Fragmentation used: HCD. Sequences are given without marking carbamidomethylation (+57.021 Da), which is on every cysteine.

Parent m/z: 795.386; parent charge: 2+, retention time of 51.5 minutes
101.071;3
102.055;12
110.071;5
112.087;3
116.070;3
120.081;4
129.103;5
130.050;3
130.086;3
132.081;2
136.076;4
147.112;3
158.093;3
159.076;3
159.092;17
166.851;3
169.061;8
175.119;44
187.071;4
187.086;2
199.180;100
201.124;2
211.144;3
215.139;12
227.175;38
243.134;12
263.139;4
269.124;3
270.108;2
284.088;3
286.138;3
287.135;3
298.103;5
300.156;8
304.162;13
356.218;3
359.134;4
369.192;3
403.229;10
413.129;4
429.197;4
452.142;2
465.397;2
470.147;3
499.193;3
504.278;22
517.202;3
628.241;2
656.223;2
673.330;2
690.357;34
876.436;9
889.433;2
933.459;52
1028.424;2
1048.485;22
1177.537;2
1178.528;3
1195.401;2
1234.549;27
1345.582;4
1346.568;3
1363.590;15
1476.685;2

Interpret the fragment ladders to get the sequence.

At charge 2+, a precursor m/z of 795.386 gives a neutral mass of 1588.757 Da.

Reading the y ions from the C-terminus, with water plus a proton (19.018) as the start:
y1 175.119: +156.101 = R
y2 304.162: +129.043 = E
y3 403.229: +99.067 = V
y4 504.278: +101.049 = T
y5 690.357: +186.079 = W
y6 876.436: +186.079 = W
y7 933.459: +57.023 = G
y8 1048.485: +115.026 = D
y9 1177.537: +129.052 = E
y10 1234.549: +57.012 = G
y11 1363.590: +129.041 = E
y12 1476.685: +113.095 = L/I
Spacing between the final y ion and MH+: 113.08 = L/I

Reading the b ions from the N-terminus, with a proton (1.007) as the start:
b2 227.175: +226.168 = a gap consistent with L/I + L/I
b3 356.218: +129.043 = E

The match is the peptide ILEGEDGWWTVER. Its calculated mass is 1588.752 Da. Telling L from I takes more than these masses.

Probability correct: 99%
Peak identities:
ion	m/z
imm E	102.055
imm R-NH3	112.087
y1-NH3	158.093
EG-CO internal	159.076
imm W	159.092
EG-H2O internal	169.061
y1	175.119
EG internal	187.071
a2	199.180
TV internal	201.124
LE-CO internal	215.139
b2	227.175
LE internal	243.134
y2-NH3	287.135
LEG internal	300.156
y2	304.162
b3	356.218
DGW internal	359.134
y3	403.229
LEGE internal	429.197
y4	504.278
y5-NH3	673.330
y5	690.357
y6	876.436
y7	933.459
y8	1048.485
y9	1177.537
y10	1234.549
y11-H2O	1345.582
y11-NH3	1346.568
y11	1363.590
y12	1476.685